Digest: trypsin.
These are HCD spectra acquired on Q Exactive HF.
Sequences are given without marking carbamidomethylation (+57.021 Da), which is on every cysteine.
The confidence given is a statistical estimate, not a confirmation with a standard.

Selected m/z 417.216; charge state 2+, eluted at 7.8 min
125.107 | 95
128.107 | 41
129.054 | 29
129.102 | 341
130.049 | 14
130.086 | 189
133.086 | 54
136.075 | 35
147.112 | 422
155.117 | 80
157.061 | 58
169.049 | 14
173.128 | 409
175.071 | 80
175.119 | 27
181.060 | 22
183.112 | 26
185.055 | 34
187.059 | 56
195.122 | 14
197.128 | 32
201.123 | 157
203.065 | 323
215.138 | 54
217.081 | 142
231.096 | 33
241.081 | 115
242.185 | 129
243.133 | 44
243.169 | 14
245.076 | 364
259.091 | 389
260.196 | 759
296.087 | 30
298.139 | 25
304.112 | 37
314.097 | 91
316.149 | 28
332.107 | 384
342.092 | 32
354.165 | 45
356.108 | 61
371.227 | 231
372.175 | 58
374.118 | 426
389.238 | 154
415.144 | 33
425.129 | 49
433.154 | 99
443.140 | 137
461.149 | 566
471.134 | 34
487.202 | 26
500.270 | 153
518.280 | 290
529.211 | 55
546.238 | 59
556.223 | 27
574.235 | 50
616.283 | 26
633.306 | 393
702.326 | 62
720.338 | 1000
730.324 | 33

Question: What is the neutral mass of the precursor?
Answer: Take the m/z, subtract 1.00728, multiply what remains by 2, and you get 832.417 Da.

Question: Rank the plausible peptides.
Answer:
  LSDEELK, near certain

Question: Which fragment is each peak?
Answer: {"y1-H2O": 129.102, "y1-NH3": 130.086, "y1": 147.112, "a2": 173.128, "internal SD-CO": 175.071, "b2-H2O": 183.112, "internal SD-H2O": 185.055, "b2": 201.123, "internal SD": 203.065, "internal EL-CO": 215.138, "internal DE-CO": 217.081, "internal EE-CO": 231.096, "internal EE-H2O": 241.081, "y2-H2O": 242.185, "internal EL": 243.133, "y2-NH3": 243.169, "internal DE": 245.076, "internal EE": 259.091, "y2": 260.196, "b3-H2O": 298.139, "internal SDE-H2O": 314.097, "b3": 316.149, "internal SDE": 332.107, "internal EEL-H2O": 354.165, "internal DEE-H2O": 356.108, "y3-H2O": 371.227, "internal EEL": 372.175, "internal DEE": 374.118, "y3": 389.238, "internal SDEE": 461.149, "internal DEEL": 487.202, "y4-H2O": 500.270, "y4": 518.280, "a5": 546.238, "b5-H2O": 556.223, "b5": 574.235, "y5-NH3": 616.283, "y5": 633.306, "y6-H2O": 702.326, "y6": 720.338}